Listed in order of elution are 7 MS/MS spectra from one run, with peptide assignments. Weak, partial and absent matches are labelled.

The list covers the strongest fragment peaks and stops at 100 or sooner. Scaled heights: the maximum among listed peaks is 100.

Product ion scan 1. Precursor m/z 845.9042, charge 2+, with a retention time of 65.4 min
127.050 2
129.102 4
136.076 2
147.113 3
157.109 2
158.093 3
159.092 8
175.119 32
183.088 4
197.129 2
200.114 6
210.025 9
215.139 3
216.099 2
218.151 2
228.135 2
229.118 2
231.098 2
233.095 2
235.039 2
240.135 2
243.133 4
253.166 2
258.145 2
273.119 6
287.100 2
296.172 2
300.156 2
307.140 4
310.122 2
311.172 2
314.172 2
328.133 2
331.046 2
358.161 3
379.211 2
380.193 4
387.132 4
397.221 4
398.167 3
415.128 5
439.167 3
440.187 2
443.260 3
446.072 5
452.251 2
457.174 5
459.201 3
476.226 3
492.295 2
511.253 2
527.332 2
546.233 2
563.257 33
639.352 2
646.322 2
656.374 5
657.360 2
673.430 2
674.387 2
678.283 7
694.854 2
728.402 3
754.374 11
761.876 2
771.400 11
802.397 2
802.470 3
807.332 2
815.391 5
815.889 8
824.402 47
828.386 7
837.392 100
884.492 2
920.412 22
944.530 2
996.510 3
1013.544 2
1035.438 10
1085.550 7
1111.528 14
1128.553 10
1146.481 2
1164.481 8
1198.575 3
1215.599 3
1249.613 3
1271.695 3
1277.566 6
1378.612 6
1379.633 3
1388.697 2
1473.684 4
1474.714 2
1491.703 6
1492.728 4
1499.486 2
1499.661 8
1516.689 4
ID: (carb)-RLTLEDLEDSWDR
Chance of being right: 0.99
Modifications: carbamylation on the N-terminus; Molecular formula: C71H111N21O27; Monoisotopic mass: 1689.7958 Da; Share of listed intensity explained: 62%; Protein: Pre-mRNA-processing-splicing factor 8 (PRPF8, Q6P2Q9); Position in protein: 1402-1414; Taxon: Homo sapiens; Stretches of unproven order: W11-D12
Fragment matches: 175.119 -> y1; 476.226 -> y3; 563.257 -> y4; 678.283 -> y5; 807.332 -> y6; 920.412 -> y7; 1035.438 -> y8; 1164.481 -> y9; 1277.566 -> y10; 1378.612 -> y11; 1491.703 -> y12; 200.114 -> b1; 527.332 -> b4; 656.374 -> b5; 771.400 -> b6; 884.492 -> b7; 1128.553 -> b9; 1516.689 -> b12; 157.109 -> y1-H2O; 158.093 -> y1-NH3; 273.119 -> y2-NH3; 459.201 -> y3-NH3; 546.233 -> y4-NH3; 1146.481 -> y9-H2O; 1473.684 -> y12-H2O; 296.172 -> b2-NH3; 397.221 -> b3-NH3; 639.352 -> b5-NH3; 754.374 -> b6-NH3; 996.510 -> b8-NH3; 1111.528 -> b9-NH3; 1499.661 -> b12-NH3; 837.392 -> prec-NH3²⁺; 197.129 -> internal LT-H2O; 215.139 -> internal LT; 229.118 -> internal DL; 243.133 -> internal LE; 358.161 -> internal LED; 159.092 -> immonium W

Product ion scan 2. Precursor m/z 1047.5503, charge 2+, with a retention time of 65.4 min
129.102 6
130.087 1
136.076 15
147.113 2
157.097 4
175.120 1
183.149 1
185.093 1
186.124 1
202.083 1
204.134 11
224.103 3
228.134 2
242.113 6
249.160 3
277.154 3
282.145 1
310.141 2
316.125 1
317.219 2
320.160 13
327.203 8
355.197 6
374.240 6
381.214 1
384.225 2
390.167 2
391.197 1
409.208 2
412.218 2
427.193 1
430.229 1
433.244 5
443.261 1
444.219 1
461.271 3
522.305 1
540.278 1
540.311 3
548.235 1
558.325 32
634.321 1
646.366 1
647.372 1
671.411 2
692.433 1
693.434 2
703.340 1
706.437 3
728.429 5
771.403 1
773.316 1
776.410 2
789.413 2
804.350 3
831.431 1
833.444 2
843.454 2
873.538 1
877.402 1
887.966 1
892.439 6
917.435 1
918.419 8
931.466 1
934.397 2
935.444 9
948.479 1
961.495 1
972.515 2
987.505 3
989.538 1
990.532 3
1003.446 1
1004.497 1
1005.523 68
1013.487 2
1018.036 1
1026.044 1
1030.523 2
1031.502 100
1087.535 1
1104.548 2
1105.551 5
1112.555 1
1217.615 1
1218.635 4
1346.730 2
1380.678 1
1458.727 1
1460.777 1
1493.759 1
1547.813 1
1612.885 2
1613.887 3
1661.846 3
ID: (carb)-LYLNSNKLDFDGLPSGIGK
Chance of being right: 0.99
Modifications: carbamylation on the N-terminus; Molecular formula: C94H148N24O30; Monoisotopic mass: 2093.0793 Da; Share of listed intensity explained: 37%; Protein: Protein flightless-1 homolog (FLII, Q13045); Position in protein: 297-315; Taxon: Homo sapiens; Stretches of unproven order: none
Fragment matches: 147.113 -> y1; 204.134 -> y2; 317.219 -> y3; 374.240 -> y4; 461.271 -> y5; 558.325 -> y6; 671.411 -> y7; 728.429 -> y8; 843.454 -> y9; 990.532 -> y10; 1105.551 -> y11; 1218.635 -> y12; 1346.730 -> y13; 1460.777 -> y14; 1547.813 -> y15; 1661.846 -> y16; 831.431 -> y16²⁺; 887.966 -> y17²⁺; 157.097 -> b1; 320.160 -> b2; 433.244 -> b3; 634.321 -> b5; 989.538 -> b8; 130.087 -> y1-NH3; 186.124 -> y2-H2O; 443.261 -> y5-H2O; 540.311 -> y6-H2O; 972.515 -> b8-NH3; 1087.535 -> b9-NH3; 703.340 -> b12-H2O²⁺; 129.102 -> a1; 224.103 -> internal PSG-H2O; 228.134 -> internal GIG; 242.113 -> internal PSG; 316.125 -> internal NSN; 355.197 -> internal GLPS; 391.197 -> internal YLN; 412.218 -> internal PSGIG; 444.219 -> internal NSNK; 136.076 -> immonium Y

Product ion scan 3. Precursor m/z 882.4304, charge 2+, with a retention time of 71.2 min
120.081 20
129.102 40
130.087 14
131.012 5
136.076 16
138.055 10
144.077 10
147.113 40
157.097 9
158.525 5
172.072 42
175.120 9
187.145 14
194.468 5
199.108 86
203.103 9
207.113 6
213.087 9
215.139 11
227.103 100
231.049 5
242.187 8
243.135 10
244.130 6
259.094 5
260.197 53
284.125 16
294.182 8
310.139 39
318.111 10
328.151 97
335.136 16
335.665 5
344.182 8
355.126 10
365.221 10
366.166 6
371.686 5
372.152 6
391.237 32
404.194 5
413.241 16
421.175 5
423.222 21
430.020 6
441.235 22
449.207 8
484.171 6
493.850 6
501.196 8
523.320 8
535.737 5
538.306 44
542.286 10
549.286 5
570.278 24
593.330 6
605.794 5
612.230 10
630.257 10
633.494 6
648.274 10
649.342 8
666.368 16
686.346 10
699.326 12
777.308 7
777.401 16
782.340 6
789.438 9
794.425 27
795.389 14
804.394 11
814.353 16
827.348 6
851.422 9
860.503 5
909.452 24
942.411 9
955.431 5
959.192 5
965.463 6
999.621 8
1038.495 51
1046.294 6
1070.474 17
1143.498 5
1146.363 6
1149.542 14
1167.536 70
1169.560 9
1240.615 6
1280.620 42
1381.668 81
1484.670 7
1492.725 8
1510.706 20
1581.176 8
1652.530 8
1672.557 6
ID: (carb)-IPETLEEDQQFMLK
Chance of being right: 0.99
Modifications: carbamylation on the N-terminus; Molecular formula: C77H122N18O27S; Monoisotopic mass: 1762.8448 Da; Share of listed intensity explained: 50%; Protein: Translocation protein SEC63 homolog (SEC63, Q9UGP8); Position in protein: 314-327; Taxon: Homo sapiens; Stretches of unproven order: none
Fragment matches: 147.113 -> y1; 260.197 -> y2; 391.237 -> y3; 538.306 -> y4; 666.368 -> y5; 794.425 -> y6; 909.452 -> y7; 1038.495 -> y8; 1167.536 -> y9; 1280.620 -> y10; 1381.668 -> y11; 1510.706 -> y12; 157.097 -> b1; 130.087 -> y1-NH3; 242.187 -> y2-H2O; 649.342 -> y5-NH3; 777.401 -> y6-NH3; 129.102 -> a1; 310.139 -> internal PET-H2O; 328.151 -> internal PET; 344.182 -> internal ETL; 372.152 -> internal DQQ; 404.194 -> internal QQF; 441.235 -> internal PETL; 501.196 -> internal EDQQ; 570.278 -> internal PETLE; 120.081 -> immonium F

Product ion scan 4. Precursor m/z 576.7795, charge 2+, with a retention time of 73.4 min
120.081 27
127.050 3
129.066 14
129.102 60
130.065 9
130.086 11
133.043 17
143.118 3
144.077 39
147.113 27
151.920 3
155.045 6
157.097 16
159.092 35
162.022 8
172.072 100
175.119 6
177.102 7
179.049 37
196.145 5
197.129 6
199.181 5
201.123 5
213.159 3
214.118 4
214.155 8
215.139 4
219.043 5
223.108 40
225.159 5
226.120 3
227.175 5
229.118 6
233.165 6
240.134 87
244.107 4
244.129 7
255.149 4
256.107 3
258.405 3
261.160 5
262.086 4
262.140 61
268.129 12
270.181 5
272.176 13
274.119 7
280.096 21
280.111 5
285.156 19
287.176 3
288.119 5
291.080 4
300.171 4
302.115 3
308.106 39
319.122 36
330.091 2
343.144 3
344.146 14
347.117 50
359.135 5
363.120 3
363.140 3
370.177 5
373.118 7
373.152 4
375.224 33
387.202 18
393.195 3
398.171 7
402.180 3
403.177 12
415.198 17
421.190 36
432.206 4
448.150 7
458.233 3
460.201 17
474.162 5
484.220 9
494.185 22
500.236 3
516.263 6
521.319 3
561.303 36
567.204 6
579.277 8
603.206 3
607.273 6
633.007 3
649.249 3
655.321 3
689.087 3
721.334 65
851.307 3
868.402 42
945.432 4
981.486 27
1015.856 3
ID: (carb)-QLFC(cam)WLDK
Chance of being right: 0.50
Other candidates: (carb)-QLFC(cam)WIDK (0.50)
Leucine and isoleucine cannot be told apart here.
Fragment matches (first sequence): 147.113 -> y1; 262.140 -> y2; 375.224 -> y3; 561.303 -> y4; 721.334 -> y5; 868.402 -> y6; 981.486 -> y7; 172.072 -> b1; 285.156 -> b2; 129.102 -> y1-H2O; 130.086 -> y1-NH3; 244.129 -> y2-H2O; 268.129 -> b2-NH3; 415.198 -> b3-NH3; 144.077 -> a1; 421.190 -> internal LFC(cam); 460.201 -> internal C(cam)WL; 494.185 -> internal FC(cam)W; 607.273 -> internal LFC(cam)W; 120.081 -> immonium F; 133.043 -> immonium C(cam); 159.092 -> immonium W

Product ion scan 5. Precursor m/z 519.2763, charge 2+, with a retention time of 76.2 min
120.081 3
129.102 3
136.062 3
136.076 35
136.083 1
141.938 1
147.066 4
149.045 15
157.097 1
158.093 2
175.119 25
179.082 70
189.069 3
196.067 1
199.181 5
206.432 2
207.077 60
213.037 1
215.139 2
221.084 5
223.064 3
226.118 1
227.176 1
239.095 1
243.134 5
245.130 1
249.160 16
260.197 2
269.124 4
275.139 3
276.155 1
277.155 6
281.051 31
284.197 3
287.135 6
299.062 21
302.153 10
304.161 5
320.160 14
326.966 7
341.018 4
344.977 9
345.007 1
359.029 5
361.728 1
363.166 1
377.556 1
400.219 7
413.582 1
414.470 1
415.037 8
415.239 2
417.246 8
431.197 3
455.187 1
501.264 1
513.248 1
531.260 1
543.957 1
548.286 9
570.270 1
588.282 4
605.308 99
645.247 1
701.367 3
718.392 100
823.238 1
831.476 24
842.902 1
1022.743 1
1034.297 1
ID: (carb)-YIIGMLER
Chance of being right: 0.99
Modifications: carbamylation on the N-terminus; Molecular formula: C46H76N12O13S; Monoisotopic mass: 1036.5376 Da; Share of listed intensity explained: 74%; Protein: DnaJ homolog subfamily C member 13 (DNAJC13, O75165); Position in protein: 896-903; Taxon: Homo sapiens; Stretches of unproven order: none
Fragment matches: 175.119 -> y1; 304.161 -> y2; 417.246 -> y3; 548.286 -> y4; 605.308 -> y5; 718.392 -> y6; 831.476 -> y7; 207.077 -> b1; 320.160 -> b2; 158.093 -> y1-NH3; 287.135 -> y2-NH3; 400.219 -> y3-NH3; 531.260 -> y4-NH3; 588.282 -> y5-NH3; 701.367 -> y6-NH3; 302.153 -> b2-H2O; 179.082 -> a1; 189.069 -> internal GM; 199.181 -> internal II-CO; 215.139 -> internal LE-CO; 227.176 -> internal II; 243.134 -> internal LE; 245.130 -> internal ML; 284.197 -> internal IIG; 415.239 -> internal IIGM; 431.197 -> internal GMLE; 136.076 -> immonium Y

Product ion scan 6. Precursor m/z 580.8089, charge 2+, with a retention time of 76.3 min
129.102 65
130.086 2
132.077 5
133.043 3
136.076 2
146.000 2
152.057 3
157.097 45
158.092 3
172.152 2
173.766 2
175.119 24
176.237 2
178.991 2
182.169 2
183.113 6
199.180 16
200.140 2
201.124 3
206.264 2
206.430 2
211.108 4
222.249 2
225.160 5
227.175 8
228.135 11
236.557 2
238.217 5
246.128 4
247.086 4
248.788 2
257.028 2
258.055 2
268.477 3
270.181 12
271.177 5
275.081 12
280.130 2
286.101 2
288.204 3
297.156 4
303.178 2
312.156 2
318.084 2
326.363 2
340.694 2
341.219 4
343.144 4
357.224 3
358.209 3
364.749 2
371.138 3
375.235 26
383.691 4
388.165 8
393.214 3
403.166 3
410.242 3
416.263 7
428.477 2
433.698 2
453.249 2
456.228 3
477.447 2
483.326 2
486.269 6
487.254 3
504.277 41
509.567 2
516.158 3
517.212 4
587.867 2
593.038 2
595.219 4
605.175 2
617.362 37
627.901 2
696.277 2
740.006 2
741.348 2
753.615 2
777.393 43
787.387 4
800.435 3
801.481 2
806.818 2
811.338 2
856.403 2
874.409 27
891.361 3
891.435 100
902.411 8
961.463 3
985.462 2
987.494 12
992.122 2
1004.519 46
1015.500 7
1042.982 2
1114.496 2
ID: (carb)-LLNC(cam)LESLR
Chance of being right: 0.99
Modifications: carbamylation on the N-terminus and carbamidomethylation on C4; Molecular formula: C48H85N15O16S; Monoisotopic mass: 1159.6019 Da; Share of listed intensity explained: 72%; Protein: Protein diaphanous homolog 2 (DIAPH2, O60879); Position in protein: 179-187; Taxon: Homo sapiens; Stretches of unproven order: none
Fragment matches: 175.119 -> y1; 288.204 -> y2; 375.235 -> y3; 504.277 -> y4; 617.362 -> y5; 777.393 -> y6; 891.435 -> y7; 1004.519 -> y8; 157.097 -> b1; 270.181 -> b2; 158.092 -> y1-NH3; 271.177 -> y2-NH3; 357.224 -> y3-H2O; 358.209 -> y3-NH3; 486.269 -> y4-H2O; 487.254 -> y4-NH3; 874.409 -> y7-NH3; 987.494 -> y8-NH3; 129.102 -> a1; 183.113 -> internal SL-H2O; 200.140 -> internal LN-CO; 201.124 -> internal SL; 228.135 -> internal LN; 247.086 -> internal NC(cam)-CO; 275.081 -> internal NC(cam); 388.165 -> internal LNC(cam); 403.166 -> internal C(cam)LE; 133.043 -> immonium C(cam)

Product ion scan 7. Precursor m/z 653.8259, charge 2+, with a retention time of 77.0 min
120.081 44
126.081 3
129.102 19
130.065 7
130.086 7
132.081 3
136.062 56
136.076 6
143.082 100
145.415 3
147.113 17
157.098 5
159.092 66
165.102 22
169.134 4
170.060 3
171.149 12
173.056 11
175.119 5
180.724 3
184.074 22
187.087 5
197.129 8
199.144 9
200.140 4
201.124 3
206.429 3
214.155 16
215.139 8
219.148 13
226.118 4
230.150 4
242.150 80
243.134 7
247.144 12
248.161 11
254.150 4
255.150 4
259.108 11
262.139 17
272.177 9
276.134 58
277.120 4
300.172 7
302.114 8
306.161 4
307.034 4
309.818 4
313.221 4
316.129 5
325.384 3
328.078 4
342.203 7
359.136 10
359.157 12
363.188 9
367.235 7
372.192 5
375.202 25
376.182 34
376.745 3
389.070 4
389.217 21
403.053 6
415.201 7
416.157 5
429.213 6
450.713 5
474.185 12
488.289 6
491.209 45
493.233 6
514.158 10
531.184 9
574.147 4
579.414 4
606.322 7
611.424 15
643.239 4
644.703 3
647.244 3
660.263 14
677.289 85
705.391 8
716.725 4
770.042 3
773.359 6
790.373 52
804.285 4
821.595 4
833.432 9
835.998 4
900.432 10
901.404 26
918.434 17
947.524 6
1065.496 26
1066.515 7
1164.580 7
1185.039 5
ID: (carb)-VVFQIWDNDK
Chance of being right: 0.99
Modifications: carbamylation on the N-terminus; Molecular formula: C60H87N15O18; Monoisotopic mass: 1305.6354 Da; Share of listed intensity explained: 64%; Protein: Dysferlin (DYSF, O75923); Position in protein: 1906-1915; Taxon: Homo sapiens; Stretches of unproven order: none
Fragment matches: 147.113 -> y1; 262.139 -> y2; 376.182 -> y3; 491.209 -> y4; 677.289 -> y5; 790.373 -> y6; 918.434 -> y7; 1065.496 -> y8; 143.082 -> b1; 242.150 -> b2; 389.217 -> b3; 129.102 -> y1-H2O; 130.086 -> y1-NH3; 359.157 -> y3-NH3; 474.185 -> y4-NH3; 660.263 -> y5-NH3; 901.404 -> y7-NH3; 450.713 -> y7-H2O²⁺; 214.155 -> a2; 219.148 -> internal VF-CO; 247.144 -> internal VF; 272.177 -> internal IW-CO; 276.134 -> internal FQ; 300.172 -> internal IW; 302.114 -> internal WD; 375.202 -> internal VFQ; 416.157 -> internal WDN; 488.289 -> internal VFQI; 531.184 -> internal WDND; 120.081 -> immonium F; 159.092 -> immonium W

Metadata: The sample material stems from Homo sapiens. Sample details: clinical group: histologically normal; time: adult; material: monocytes; extract: basic reversed-phase peptide fractionation; method: basic reversed-phase fractionation, LTQ Orbitrap Elite; fraction: 17. The sample was digested using trypsin. Ion dissociation was performed by HCD.